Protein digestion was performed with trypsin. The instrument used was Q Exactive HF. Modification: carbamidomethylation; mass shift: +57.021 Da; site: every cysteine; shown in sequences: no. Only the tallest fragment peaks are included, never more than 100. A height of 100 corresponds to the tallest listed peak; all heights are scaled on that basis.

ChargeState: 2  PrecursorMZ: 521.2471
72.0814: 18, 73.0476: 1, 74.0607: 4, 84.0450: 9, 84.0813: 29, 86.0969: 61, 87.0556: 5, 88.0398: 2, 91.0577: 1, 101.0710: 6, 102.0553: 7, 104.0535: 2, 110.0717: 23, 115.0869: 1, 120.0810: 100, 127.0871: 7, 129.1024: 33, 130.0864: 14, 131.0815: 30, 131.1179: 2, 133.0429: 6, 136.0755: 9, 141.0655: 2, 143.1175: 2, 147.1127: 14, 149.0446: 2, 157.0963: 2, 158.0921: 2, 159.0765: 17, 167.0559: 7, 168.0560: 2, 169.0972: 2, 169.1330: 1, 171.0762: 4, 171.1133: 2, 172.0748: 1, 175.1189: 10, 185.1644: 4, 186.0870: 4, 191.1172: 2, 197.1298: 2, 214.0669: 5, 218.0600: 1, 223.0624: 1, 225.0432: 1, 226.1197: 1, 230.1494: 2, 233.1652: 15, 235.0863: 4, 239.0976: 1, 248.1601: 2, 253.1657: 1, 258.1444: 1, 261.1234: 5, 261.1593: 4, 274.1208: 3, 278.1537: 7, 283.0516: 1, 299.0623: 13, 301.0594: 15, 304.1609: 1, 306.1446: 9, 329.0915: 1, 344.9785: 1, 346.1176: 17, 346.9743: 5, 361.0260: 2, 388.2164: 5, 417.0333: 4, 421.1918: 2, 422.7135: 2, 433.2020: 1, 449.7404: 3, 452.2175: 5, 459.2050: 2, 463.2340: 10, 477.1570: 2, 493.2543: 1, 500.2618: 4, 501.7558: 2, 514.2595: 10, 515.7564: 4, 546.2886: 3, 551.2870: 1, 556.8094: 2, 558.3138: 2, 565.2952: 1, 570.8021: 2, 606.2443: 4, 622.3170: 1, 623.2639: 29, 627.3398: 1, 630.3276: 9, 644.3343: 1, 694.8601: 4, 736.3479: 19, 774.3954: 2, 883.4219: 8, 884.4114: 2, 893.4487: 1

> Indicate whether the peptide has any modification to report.
Modifications to report: none.

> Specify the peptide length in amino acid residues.
Number of residues: 9.

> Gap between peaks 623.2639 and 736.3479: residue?
Observed difference: 113.0840. Matching residue: leucine or isoleucine (L/I). Residue mass: 113.0841.

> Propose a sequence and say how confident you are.
SAFLCGQMK (0.99)

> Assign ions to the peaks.
| m/z | ion |
|---|---|
| 147.1127 | y1 |
| 278.1537 | y2 |
| 463.2340 | y4 |
| 623.2639 | y5 |
| 736.3479 | y6 |
| 883.4219 | y7 |
| 159.0765 | b2 |
| 306.1446 | b3 |
| 129.1024 | y1-18 |
| 130.0864 | y1-17 |
| 261.1234 | y2-17 |
| 141.0655 | b2-18 |
| 131.0815 | a2 |
| 158.0921 | int GQ-28 |
| 186.0870 | int GQ |
| 218.0600 | int CG |
| 233.1652 | int FL-28 |
| 261.1593 | int FL |
| 274.1208 | int LC |
| 346.1176 | int CGQ |
| 421.1918 | int FLC |
| 459.2050 | int LCGQ |
| 477.1570 | int CGQM |
| 84.0450 | imm Q-17 |
| 84.0813 | imm K-17 |
| 86.0969 | imm L/I |
| 101.0710 | imm Q |
| 104.0535 | imm M |
| 120.0810 | imm F |
| 133.0429 | imm C(cam) |

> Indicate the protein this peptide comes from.
RRM domain-containing protein (DPMN_042834, A0A9D4HZ43), residues 91 to 99.